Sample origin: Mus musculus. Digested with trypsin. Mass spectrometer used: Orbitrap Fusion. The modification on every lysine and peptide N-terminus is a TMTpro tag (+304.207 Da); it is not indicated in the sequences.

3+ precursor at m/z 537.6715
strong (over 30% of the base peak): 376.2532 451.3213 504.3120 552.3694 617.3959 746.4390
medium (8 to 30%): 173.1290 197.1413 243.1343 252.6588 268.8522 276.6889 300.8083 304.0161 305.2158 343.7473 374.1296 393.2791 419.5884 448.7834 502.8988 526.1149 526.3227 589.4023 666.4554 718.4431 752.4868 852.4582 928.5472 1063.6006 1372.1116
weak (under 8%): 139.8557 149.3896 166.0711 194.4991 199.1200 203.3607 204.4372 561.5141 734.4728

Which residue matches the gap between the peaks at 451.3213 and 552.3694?
gap=101.0481; residue=threonine (T); residue mass=101.0477

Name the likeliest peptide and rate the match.
AQLELSLTK - 0.99

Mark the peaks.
{"243.1343": "internal LE", "276.6889": "y2^2+", "305.2158": "cleaved tag", "376.2532": "b1", "451.3213": "y1", "504.3120": "b2", "552.3694": "y2", "589.4023": "a3", "617.3959": "b3", "718.4431": "a4", "734.4728": "y4-H2O", "746.4390": "b4", "752.4868": "y4", "928.5472": "b6-H2O"}

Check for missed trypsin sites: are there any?
No, none.

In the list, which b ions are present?
b1, b2, b3 and b4.

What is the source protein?
Rootletin (Crocc, Q8CJ40), residues 719 to 727.